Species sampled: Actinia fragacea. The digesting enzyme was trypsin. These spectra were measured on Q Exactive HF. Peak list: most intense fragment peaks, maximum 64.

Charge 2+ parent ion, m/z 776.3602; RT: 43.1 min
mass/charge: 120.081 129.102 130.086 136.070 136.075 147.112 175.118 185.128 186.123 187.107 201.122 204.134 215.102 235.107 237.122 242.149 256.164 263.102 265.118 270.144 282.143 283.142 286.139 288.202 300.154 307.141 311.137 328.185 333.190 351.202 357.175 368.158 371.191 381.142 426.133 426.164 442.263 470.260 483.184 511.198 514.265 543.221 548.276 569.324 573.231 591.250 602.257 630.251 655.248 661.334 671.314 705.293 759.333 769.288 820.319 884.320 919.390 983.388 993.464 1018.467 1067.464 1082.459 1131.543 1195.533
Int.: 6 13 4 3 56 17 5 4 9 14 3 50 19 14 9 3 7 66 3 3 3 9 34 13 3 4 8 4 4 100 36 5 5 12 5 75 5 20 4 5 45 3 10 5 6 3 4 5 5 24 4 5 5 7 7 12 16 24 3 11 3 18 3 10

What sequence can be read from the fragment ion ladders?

Precursor at m/z 776.3602 and 2+, hence neutral mass 1550.706 Da.

y ions: C-terminus first, starting mass water plus a proton (19.018):
y1 147.112: +128.094 = K
y2 307.141: +160.029 = C(+57.02)
y4 511.198: +204.057 = a mass that would fit G + M(+15.99)
y6 655.248: +144.050 = a mass that would fit G + S
y7 769.288: +114.040 = N
y8 884.320: +115.032 = D
y9 983.388: +99.068 = V
y10 1082.459: +99.071 = V
y11 1195.533: +113.074 = L/I
From the final y ion to the whole peptide (MH+): 356.18 = a gap (residues unknown)

From a start of one proton (1.007), the b ions read from the N-terminal end:
b2 215.102: +214.095 = a mass that would fit D + V
b3 286.139: +71.037 = A
b4 357.175: +71.036 = A
b5 470.260: +113.085 = L/I
b6 569.324: +99.064 = V

Result: <gap 214.095>AALVVDN<gap 144.050><gap 204.057>C[+57.0215]K, incomplete where a mass is shown. L stands for leucine or isoleucine, which have the same mass.

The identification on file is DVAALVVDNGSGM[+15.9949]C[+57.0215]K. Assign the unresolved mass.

DV weighs 214.095, for the gap of 214.095.
GS weighs 144.053, for the gap of 144.050.
GM[+15.9949] weighs 204.057, for the gap of 204.057.
Whole peptide: calculated 1550.707 Da, measured 1550.706.

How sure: confident
Interpreted peaks:
y1-H2O	129.102
y1-NH3	130.086
y1	147.112
a2	187.107
b2	215.102
internal VAA	242.149
internal AAL	256.164
b3	286.139
y2	307.141
b4	357.175
a5	442.263
b5	470.260
y4	511.198
b6	569.324
y6-CH4SO	591.250
y6	655.248
y7-CH4SO	705.293
y7	769.288
y8-CH4SO	820.319
y8	884.320
y9-CH4SO	919.390
y9	983.388
y10	1082.459
y11-CH4SO	1131.543
y11	1195.533